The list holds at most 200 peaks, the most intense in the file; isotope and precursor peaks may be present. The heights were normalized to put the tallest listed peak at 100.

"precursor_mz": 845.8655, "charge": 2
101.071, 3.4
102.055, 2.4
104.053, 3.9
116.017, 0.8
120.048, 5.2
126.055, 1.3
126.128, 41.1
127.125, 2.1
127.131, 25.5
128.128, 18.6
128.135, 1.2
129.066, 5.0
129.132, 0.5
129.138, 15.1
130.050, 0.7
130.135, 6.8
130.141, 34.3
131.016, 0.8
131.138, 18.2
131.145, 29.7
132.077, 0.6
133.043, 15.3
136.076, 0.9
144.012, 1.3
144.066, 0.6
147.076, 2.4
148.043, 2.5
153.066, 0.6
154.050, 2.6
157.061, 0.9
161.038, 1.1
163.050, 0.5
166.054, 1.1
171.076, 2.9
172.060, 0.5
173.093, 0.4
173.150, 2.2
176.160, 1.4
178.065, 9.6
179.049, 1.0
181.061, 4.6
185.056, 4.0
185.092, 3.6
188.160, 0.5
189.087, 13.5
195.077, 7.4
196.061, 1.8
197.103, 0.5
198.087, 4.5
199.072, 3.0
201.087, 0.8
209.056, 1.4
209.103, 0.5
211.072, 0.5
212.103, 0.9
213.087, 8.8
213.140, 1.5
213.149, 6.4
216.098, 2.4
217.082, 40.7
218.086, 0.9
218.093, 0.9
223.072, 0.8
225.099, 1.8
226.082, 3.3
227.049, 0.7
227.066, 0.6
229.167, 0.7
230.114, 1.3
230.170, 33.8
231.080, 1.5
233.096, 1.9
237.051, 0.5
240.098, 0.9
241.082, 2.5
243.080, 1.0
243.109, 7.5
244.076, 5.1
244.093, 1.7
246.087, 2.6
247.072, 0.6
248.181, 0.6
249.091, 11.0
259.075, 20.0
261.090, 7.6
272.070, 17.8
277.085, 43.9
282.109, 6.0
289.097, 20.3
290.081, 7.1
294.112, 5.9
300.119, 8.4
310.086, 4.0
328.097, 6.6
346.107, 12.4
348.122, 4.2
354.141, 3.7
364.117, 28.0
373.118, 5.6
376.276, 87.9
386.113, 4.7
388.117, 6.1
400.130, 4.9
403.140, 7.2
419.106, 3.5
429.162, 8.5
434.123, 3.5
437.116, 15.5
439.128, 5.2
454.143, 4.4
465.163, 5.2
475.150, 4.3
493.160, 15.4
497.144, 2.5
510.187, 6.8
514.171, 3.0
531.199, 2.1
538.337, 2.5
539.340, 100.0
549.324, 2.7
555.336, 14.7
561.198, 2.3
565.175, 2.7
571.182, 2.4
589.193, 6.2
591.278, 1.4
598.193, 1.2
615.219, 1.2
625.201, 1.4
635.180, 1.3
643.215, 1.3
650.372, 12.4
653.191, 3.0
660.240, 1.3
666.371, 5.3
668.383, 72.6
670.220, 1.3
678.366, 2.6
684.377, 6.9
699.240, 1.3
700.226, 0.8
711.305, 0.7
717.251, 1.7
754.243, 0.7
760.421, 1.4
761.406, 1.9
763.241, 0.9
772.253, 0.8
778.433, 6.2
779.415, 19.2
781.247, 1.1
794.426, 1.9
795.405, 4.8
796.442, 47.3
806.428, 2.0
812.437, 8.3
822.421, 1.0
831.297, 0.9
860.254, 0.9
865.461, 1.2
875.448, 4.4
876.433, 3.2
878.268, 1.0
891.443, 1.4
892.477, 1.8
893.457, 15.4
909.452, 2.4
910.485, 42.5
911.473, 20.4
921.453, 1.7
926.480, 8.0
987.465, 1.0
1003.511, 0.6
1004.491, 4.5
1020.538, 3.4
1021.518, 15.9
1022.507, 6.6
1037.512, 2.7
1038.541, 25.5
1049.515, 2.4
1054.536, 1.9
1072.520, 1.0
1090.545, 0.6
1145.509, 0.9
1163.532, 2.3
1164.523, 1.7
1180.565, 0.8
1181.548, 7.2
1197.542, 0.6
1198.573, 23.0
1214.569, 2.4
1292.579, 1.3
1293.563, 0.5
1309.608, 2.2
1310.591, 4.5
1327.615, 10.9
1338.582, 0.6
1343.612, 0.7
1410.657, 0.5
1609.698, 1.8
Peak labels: y2 539.340, y1 376.276, y3 668.383, y4 796.442, int(EM[Oxidation]) 277.085, y5 910.485, reporter ion 126.128, b2 217.082, reporter ion 130.141, whole tag 230.170, reporter ion 131.145, b3 364.117, reporter ion 127.131, y6 1038.541, y7 1198.573, int(C[Carbamidomethyl]Q) 289.097, int(EM[Oxidation]-H2O) 259.075, y4-NH3 779.415, reporter ion 128.128, reporter ion 131.138, int(EC[Carbamidomethyl]-H2O) 272.070, y6-NH3 1021.518, int(M[Oxidation]EC[Carbamidomethyl]) 437.116, y5-NH3 893.457, b4 493.160, Imm-C(cam) 133.043, reporter ion 129.138, a2 189.087, y3-H2O 650.372, b3-H2O 346.107, int(EM[Oxidation]-CO) 249.091, y8 1327.615, b4-CH4SO 429.162, b3-CH4SO 300.119, int(QN) 243.109, y7-NH3 1181.548, int(C[Carbamidomethyl]QN) 403.140, int(EC[Carbamidomethyl]) 290.081, reporter ion 130.135, y4-H2O 778.433, b5-CH4SO 589.193, a4 465.163, y8-NH3 1310.591, b4-H2O 475.150, Imm-M 104.053, int(M[Oxidation]EC[Carbamidomethyl]-H2O) 419.106, Imm-Q 101.071, y6-H2O 1020.538, b5 653.191, b2-H2O 199.072, int(M[Oxidation]EC[Carbamidomethyl]Q) 565.175, Imm-E 102.055, y8-H2O 1309.608, reporter ion 127.125, int(C[Carbamidomethyl]QNQ) 531.199, y5-H2O 892.477, b6-CH4SO 717.251, y7-NH3++ 591.278, a5 625.201, b5-H2O 635.180, reporter ion 128.135, b6 781.247, b7-NH3 878.268, b7-CH4SO 831.297, b2 13C 218.086, Imm-Y 136.076, b6-H2O 763.241, y7-H2O 1180.565, reporter ion 129.132, y9-CH4SO 1410.657
Best candidate: SEM[Oxidation]EC[Carbamidomethyl]QNQEYK[TMT6plex]
Reliability: very high, 99%
Elemental formula: C65[13C]4H108N17[15N]O27S2 | Monoisotopic mass: 1689.7177 Da | Error: -0.8 ppm | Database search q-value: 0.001 | From protein: Keratin, type I cytoskeletal 13 (KRT13, P13646) | Location: 379-389

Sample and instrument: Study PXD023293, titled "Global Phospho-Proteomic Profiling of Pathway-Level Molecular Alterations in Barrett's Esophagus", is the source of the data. Taxonomy: Homo sapiens. The sample: material: esophageal biopsy; multiplexed: Barrett's esophagus, paired adjacent normal and non-Barrett's control biopsies. Digestion: trypsin. The experiment used Q Exactive HF-X as its mass spectrometer. These are deconvoluted peaks, so an ion of higher charge, the precursor included, can appear at its 1+ m/z.